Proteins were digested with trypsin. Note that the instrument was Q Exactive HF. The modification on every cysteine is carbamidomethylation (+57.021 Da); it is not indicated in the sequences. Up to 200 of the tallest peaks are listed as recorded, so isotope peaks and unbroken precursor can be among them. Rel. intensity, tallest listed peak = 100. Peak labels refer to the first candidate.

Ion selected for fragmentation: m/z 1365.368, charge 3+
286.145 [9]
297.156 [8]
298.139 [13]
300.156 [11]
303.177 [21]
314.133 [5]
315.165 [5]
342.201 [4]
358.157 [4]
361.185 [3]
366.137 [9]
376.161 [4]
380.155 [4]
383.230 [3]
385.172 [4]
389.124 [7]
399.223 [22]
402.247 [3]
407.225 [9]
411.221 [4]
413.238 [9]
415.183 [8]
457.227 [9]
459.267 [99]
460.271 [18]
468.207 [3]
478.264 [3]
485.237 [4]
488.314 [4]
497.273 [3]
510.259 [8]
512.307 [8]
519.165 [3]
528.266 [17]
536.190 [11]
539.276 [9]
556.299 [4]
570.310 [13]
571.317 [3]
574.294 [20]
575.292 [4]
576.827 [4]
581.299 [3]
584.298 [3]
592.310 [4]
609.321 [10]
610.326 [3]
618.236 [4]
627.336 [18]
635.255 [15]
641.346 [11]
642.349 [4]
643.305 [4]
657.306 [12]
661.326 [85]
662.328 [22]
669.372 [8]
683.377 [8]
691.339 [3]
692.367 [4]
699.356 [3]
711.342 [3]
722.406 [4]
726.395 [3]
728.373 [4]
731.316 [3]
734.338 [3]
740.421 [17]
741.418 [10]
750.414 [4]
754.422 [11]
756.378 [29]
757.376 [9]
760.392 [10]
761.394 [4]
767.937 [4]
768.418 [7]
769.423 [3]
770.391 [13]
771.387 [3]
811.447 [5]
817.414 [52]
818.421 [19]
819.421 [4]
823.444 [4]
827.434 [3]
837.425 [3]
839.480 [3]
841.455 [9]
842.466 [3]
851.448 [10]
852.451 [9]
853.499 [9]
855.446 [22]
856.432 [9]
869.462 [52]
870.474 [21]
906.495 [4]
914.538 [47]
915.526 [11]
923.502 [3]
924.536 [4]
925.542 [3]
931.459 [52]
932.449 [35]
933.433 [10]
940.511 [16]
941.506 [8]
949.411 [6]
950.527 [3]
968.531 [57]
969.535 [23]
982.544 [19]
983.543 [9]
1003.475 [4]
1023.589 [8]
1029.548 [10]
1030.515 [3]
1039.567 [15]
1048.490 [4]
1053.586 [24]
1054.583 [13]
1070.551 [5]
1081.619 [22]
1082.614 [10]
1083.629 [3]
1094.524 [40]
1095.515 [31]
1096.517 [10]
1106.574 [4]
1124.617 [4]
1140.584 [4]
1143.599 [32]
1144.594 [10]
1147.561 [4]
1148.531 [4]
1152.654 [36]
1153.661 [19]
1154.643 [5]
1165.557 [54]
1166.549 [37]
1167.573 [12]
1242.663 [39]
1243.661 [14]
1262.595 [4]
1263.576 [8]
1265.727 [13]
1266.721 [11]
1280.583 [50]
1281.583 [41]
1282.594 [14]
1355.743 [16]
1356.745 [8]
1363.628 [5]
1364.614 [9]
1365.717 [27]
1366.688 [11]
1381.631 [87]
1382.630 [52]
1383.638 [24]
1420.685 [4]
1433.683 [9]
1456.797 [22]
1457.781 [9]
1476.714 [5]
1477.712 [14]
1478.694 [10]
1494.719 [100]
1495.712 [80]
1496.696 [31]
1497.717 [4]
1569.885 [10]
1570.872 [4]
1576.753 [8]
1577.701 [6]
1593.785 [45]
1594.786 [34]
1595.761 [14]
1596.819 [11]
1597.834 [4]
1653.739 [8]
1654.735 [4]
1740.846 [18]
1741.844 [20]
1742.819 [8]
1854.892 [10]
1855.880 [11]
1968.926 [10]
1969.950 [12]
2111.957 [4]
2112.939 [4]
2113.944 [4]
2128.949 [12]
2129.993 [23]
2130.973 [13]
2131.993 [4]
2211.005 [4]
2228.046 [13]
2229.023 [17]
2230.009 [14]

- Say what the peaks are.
  y_2	303.177
y_3	402.247
y_4	459.267
y_5	574.294
y_6	661.326
y_7	760.392
y_8	817.414
y_9	931.459
y_10	1094.524
y_11	1165.557
y_12	1280.583
y_13	1381.631
y_14	1494.719
y_15	1593.785
y_16	1740.846
y_17	1854.892
y_18	1968.926
y_19	2128.949
y_20	2228.046
b_4	399.223
b_5	512.307
b_6	627.336
b_7	740.421
b_8	869.462
b_9	968.531
b_10	1081.619
b_11	1152.654
b_12	1265.727
y_9-H2O++	457.227
y_11-H2O	1147.561
y_11-NH3	1148.531
y_13-H2O	1363.628
y_14-H2O	1476.714
y_15-NH3	1576.753
y_19-NH3	2111.957
y_20-NH3	2211.005
b_6-H2O	609.321
b_7-H2O	722.406
b_8-H2O	851.448
b_9-H2O	950.527
internal TVN-H2O	297.156
internal LGE	300.156
internal TVN	315.165
internal IDL	342.201
internal NFV	361.185
internal NNF	376.161
internal CNN	389.124
internal LGEI	413.238
internal GEID	415.183
internal CNNF	536.190
y_4 iso1	460.271
y_5 iso1	575.292
b_6-H2O iso1	610.326
y_6 iso1	662.328
b_7 iso1	741.418
y_7 iso1	761.394
y_8 iso1	818.421
y_8 iso2	819.421
b_8-H2O iso1	852.451
b_9 iso1	969.535
b_10 iso1	1082.614
b_11 iso1	1153.661
b_12 iso1	1266.721
y_12 iso1	1281.583
y_12 iso2	1282.594
y_13 iso1	1382.630
y_13 iso2	1383.638
y_14 iso1	1495.712
y_15 iso1	1594.786
y_16 iso1	1741.844
y_17 iso1	1855.880

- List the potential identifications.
  VLGEIDLEVIALSTVNTVVCNNFVLTDAYNGVSDGVQR, high